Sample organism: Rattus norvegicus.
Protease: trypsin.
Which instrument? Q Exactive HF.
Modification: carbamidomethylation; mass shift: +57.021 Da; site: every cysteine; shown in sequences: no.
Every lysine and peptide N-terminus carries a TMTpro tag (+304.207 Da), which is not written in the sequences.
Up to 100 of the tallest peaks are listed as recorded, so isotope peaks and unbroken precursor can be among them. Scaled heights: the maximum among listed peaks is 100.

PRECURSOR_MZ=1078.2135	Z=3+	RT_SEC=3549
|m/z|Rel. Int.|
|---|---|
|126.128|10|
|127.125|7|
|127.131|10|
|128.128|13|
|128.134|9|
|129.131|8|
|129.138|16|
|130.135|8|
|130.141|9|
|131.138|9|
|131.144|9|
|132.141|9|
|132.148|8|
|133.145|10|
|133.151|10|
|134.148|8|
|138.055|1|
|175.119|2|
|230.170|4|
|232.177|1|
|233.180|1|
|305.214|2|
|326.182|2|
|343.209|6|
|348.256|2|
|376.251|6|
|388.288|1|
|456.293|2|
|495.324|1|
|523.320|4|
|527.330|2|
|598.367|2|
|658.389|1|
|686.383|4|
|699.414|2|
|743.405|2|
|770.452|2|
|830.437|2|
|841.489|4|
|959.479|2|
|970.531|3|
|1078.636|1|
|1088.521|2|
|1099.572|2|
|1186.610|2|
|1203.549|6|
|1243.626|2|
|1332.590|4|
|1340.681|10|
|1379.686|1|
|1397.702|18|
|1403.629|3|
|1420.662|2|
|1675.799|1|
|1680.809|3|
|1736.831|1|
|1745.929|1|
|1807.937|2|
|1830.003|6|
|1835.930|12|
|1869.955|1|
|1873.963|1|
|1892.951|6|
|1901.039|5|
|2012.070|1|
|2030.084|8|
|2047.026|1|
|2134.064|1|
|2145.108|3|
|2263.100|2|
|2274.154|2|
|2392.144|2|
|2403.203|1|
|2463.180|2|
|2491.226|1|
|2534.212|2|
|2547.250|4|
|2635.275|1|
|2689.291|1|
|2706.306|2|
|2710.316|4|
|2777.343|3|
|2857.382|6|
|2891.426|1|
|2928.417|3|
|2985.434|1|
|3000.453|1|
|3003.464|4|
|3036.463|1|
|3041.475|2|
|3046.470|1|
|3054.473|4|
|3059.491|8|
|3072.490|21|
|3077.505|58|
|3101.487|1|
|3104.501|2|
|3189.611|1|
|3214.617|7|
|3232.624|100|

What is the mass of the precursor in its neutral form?
3231.619 Da, found by subtracting 1.00728 from the m/z and multiplying the difference by 3.

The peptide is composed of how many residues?
26 amino acid residues.

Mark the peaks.
175.119 = y1, 343.209 = y3, 456.293 = y4, 527.330 = y5, 598.367 = y6, 699.414 = y7, 770.452 = y8, 841.489 = y9, 970.531 = y10, 1099.572 = y11, 1186.610 = y12, 1243.626 = y13, 1340.681 = y14, 1397.702 = y15, 1830.003 = y16, 1901.039 = y17, 2030.084 = y18, 2145.108 = y19, 2274.154 = y20, 2403.203 = y21, 2547.250 = y23, 2710.316 = y24, 2857.382 = y25, 376.251 = b1, 523.320 = b2, 686.383 = b3, 743.405 = b4, 830.437 = b5, 959.479 = b6, 1088.521 = b7, 1203.549 = b8, 1332.590 = b9, 1403.629 = b10, 1835.930 = b11, 1892.951 = b12, 2047.026 = b14, 2134.064 = b15, 2263.100 = b16, 2392.144 = b17, 2463.180 = b18, 2534.212 = b19, 2635.275 = b20, 2706.306 = b21, 2777.343 = b22, 326.182 = y3-NH3, 1379.686 = y15-H2O, 2012.070 = y18-H2O, 2689.291 = b21-NH3, 3041.475 = b25-NH3, 348.256 = a1, 495.324 = a2, 658.389 = a3, 1807.937 = a11, 3232.624 = p, 305.214 = tag ion, 126.128 = reporter ion, 127.125 = reporter ion, 127.131 = reporter ion, 128.128 = reporter ion, 128.134 = reporter ion, 129.131 = reporter ion, 129.138 = reporter ion, 130.135 = reporter ion, 130.141 = reporter ion, 131.138 = reporter ion, 131.144 = reporter ion, 132.141 = reporter ion, 132.148 = reporter ion, 133.145 = reporter ion, 133.151 = reporter ion, 134.148 = reporter ion

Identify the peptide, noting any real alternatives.
AFYGSEEDEAKGPGSEEAATAALPAR [confident]

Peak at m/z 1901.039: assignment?
Identity of m/z 1901.039: y17 - the last 17 residues (AKGPGSEEAATAALPAR), charge 1+.

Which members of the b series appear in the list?
b1, b2, b3, b4, b5, b6, b7, b8, b9, b10, b11, b12, b14, b15, b16, b17, b18, b19, b20, b21 and b22.